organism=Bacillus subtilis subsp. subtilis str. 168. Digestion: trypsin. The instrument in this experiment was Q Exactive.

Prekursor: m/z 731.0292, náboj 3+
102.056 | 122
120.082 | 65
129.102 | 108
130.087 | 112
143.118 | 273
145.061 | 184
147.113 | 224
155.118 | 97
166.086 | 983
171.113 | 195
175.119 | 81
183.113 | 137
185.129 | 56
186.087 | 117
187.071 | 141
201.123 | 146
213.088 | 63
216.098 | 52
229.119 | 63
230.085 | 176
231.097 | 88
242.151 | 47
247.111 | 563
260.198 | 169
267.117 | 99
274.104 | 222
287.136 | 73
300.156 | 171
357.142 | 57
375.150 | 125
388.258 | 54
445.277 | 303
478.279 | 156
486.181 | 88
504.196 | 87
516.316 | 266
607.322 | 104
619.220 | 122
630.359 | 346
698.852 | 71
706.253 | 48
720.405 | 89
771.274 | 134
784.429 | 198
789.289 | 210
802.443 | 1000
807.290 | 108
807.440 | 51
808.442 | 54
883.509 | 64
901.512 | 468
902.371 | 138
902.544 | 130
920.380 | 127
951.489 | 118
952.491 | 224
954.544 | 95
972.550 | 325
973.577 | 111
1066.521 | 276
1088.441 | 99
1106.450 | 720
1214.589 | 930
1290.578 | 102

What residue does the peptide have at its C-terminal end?
Lysine, K.

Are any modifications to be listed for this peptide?
No, none to report.

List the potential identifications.
#1 SGETEDSTIADIAVATNAGQIK: very high

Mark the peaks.
802.443 y8, 1106.450 b11, 901.512 y9, 630.359 y6, 972.550 y10, 445.277 y4, 143.118 AV-CO internal, 516.316 y5, 147.113 y1, 274.104 b3, 789.289 b8-H2O, 784.429 y8-H2O, 171.113 AV internal, 145.061 b2, 300.156 IAD internal, 260.198 y2, 201.123 DI-CO internal, 187.071 GE internal, 902.371 b9-H2O, 920.380 b9, 375.150 b4, 102.056 immonium E, 619.220 b6, 186.087 NA internal, 130.087 y1-NH3, 129.102 y1-H2O, 1290.578 b13, 1088.441 b11-H2O, 954.544 y10-H2O, 486.181 b5-H2O, 231.097 ET internal, 504.196 b5, 287.136 ATN internal, 883.509 y9-H2O, 229.119 DI internal, 213.088 ET-H2O internal, 357.142 b4-H2O, 185.129 IA internal, 388.258 y3, 216.098 TN internal, 706.253 b7, 242.151 QI internal

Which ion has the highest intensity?
m/z 802.443 is y8: the last 8 residues (ATNAGQIK), charge 1+.

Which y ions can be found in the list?
y1, y2, y3, y4, y5, y6, y8, y9 and y10.

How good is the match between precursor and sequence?
Expected m/z 731.0290; deviation +0.3 ppm.

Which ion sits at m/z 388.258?
The signal at m/z 388.258 corresponds to y3, namely the last 3 residues (QIK), charge 1+.